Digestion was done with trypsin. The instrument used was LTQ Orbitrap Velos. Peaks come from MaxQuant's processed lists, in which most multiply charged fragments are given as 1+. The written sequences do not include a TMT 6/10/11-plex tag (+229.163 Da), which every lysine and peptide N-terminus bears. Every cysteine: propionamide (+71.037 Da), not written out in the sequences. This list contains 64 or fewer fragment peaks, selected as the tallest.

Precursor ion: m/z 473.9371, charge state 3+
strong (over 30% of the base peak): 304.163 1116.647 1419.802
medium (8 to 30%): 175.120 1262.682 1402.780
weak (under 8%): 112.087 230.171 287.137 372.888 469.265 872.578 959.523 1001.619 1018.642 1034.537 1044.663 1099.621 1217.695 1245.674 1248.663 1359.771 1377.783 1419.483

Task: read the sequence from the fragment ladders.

The 3+ precursor ion, m/z 473.9371, has neutral mass 1418.789 Da.

The y ladder begins at 19.018 (water plus a proton) and is read from the C-terminus:
y1 175.120: +156.102 = R
y2 304.163: +129.043 = E
y? 1034.537: +730.374 = a stretch that the mass alone does not identify
The gap from the last y ion to the whole peptide (MH+) is 385.26, which corresponds to R with the terminal +229.16

Start at 1.007 (a proton) and follow the b series from the N-terminus:
b? 872.578: +871.571 = a stretch that the mass alone does not identify
b? 1001.619: +129.041 = E
b? 1116.647: +115.028 = D
End of the b ladder to MH+ - H2O: 285.14 = a mass that would fit E + R, or V + W

Between the cleavages of b 872.578 and y 1034.537, by the precursor mass: 486.31 = a mass that would fit E + K(+229.16)

Combined: R[486.31 Da]EDER. These steps give only the mass of each gap.

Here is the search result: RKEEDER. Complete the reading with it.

- K[TMT6plex]E: calculated 486.300, observed 486.31
Peptide mass: 1418.788 Da (calculated).

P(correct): 0.99
Ions assigned:
imm(R-NH3) 112.087
y1 175.120
cleaved tag 230.171
y2-NH3 287.137
y2 304.163
b3 872.578
b4 1001.619
y6 1034.537
b5-NH3 1099.621
b5 1116.647
p 1419.802